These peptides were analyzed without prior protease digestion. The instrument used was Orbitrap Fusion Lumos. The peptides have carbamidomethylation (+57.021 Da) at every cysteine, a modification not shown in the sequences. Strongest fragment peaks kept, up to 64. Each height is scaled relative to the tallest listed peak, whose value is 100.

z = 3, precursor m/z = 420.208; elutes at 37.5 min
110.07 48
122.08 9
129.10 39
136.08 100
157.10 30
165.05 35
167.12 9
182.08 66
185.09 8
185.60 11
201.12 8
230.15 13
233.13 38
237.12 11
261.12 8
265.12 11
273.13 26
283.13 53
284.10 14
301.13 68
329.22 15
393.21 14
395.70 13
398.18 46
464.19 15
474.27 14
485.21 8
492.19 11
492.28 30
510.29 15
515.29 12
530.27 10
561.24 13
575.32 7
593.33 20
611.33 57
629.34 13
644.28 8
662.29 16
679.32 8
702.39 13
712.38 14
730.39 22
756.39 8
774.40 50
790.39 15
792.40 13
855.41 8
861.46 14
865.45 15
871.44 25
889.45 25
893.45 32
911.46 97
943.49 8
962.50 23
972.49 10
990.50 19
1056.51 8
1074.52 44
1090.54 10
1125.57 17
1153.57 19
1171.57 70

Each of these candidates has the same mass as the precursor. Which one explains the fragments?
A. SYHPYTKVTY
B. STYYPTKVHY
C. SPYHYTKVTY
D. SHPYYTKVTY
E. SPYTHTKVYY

Answer C: SPYHYTKVTY.

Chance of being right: 98%
Peak annotations: 136.08: imm. Y; 911.46: y7; 1171.57: y9; 301.13: int YH; 182.08: y1; 611.33: y5; 283.13: y2; 774.40: y6; 110.07: imm. H; 398.18: int PYH; 1074.52: y8; 233.13: int PY-CO; 893.45: y7-H2O; 157.10: a2; 492.28: y4-H2O; 273.13: int YH-CO; 593.33: y5-H2O; 1153.57: y9-H2O; 662.29: int PYHYT; 790.39: int PYHYTK; 510.29: y4; 464.19: int YHY; 329.22: int TKV; 393.21: int YTK; 561.24: int PYHY; 230.15: int TK; 265.12: y2-H2O; 530.27: b9-H2O++; 201.12: int VT; 261.12: int PY; 185.09: b2; 485.21: b4; 1056.51: y8-H2O; 756.39: y6-H2O